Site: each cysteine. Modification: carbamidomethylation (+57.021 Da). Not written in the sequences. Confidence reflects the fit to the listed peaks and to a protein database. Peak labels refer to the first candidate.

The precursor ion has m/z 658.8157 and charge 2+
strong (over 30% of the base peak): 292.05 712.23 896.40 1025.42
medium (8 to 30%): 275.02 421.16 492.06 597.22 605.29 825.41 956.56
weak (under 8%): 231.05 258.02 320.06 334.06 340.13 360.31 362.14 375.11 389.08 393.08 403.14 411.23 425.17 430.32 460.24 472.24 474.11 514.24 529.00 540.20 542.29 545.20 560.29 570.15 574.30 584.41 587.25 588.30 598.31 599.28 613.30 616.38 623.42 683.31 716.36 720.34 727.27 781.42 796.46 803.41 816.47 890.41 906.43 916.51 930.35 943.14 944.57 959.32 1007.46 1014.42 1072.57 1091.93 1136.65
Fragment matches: 411.23 -> y3 +YTK | 597.22 -> y4 +W | 712.23 -> y5 +D | 825.41 -> y6 +I | 896.40 -> y7 +A | 1025.42 -> y8 +E | 292.05 -> b2 +YQ | 421.16 -> b3 +E | 492.06 -> b4 +A | 605.29 -> b5 +I | 720.34 -> b6 +D | 906.43 -> b7 +W | 1007.46 -> y8-18 | 275.02 -> b2-17 | 403.14 -> b3-18 | 474.11 -> b4-18 | 587.25 -> b5-18 | 588.30 -> b5-17 | 598.31 -> y4 isotope
Peptide call: YQEAIDWYTK
Confidence: 99%
Competing matches: n/a
PTMs: none
Theoretical neutral mass: 1315.6085 Da
Matched intensity: 69%
Bonds covered: 6 of 9

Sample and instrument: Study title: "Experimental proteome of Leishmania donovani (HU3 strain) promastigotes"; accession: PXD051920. In terms of species, the sample is from Leishmania donovani. Experimental condition: strain: HU3; material: promastigote cells; time: mid-logarithmic growth phase; medium: RPMI with 10% fetal bovine serum and hemin. enzyme=trypsin. Mass spectrometer used: LTQ Orbitrap Velos. Expect fragment mass errors of up to 0.5 m/z.